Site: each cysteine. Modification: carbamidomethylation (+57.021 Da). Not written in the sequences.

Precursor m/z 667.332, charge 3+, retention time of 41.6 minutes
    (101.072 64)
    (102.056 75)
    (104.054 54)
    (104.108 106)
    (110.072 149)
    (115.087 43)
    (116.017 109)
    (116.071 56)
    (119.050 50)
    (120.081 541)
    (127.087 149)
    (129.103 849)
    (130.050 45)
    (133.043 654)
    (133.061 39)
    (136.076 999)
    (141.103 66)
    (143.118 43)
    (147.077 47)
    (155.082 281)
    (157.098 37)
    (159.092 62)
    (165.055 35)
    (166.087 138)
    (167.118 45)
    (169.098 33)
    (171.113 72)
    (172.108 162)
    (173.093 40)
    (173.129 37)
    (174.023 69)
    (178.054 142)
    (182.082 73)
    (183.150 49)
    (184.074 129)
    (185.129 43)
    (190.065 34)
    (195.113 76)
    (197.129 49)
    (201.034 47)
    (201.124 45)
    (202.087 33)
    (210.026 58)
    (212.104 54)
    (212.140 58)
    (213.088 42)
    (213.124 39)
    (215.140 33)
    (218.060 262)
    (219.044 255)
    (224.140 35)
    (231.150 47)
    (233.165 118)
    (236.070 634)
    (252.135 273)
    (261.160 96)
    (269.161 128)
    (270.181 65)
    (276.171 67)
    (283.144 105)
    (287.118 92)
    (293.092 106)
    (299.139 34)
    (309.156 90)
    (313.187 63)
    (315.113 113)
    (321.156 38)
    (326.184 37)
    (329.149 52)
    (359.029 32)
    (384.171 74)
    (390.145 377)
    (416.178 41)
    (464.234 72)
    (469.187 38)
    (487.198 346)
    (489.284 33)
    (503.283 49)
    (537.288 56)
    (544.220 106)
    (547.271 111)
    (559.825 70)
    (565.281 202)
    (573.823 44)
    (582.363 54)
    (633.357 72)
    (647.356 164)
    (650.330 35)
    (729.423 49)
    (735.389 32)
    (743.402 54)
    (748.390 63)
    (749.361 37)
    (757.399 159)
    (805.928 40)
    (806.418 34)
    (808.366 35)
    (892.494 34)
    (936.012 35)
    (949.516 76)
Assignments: y2 +CG 236.07; y3 +G 293.09; y4 +P 390.15; y5 +P 487.20; y6 +G 544.22; b2 +KF 276.17; b4 +GM 464.23; b5 +T 565.28; b5++ 283.14; b7 +PS 749.36; b11++ 573.82; b12++ +F 647.36; b14++ +YG 757.40; b15++ +P 805.93; y2-H2O 218.06; b5-H2O 547.27; b14-H2O++ 748.39; a5 537.29; int(GPP) 252.14; int(GVL) 270.18; int(GPPG) 309.16; int(PSK) 313.19; int(PGC) 315.11; int(PSKGVL) 582.36; Imm-M 104.05; Imm-F 120.08; Imm-C(cam) 133.04; Imm-Y 136.08
Hits: {"KFGMTPSKGVLFYGPPGCG": "secure, 99%"}
Calculated monoisotopic mass: 1998.9696 Da | Share of listed intensity explained: 51% | Bond coverage: 11 of 18 | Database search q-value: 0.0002 | Measured neutral mass: 1998.974 Da

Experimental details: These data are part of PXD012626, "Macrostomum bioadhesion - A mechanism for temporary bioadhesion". Source species: Macrostomum lignano. Conditions of this sample: strain: DV1; material: tail tissue; extract: deglycosylated. Enzyme used for proteolysis: Lys-N. Acquisition details: instrument Q Exactive, fragmentation HCD.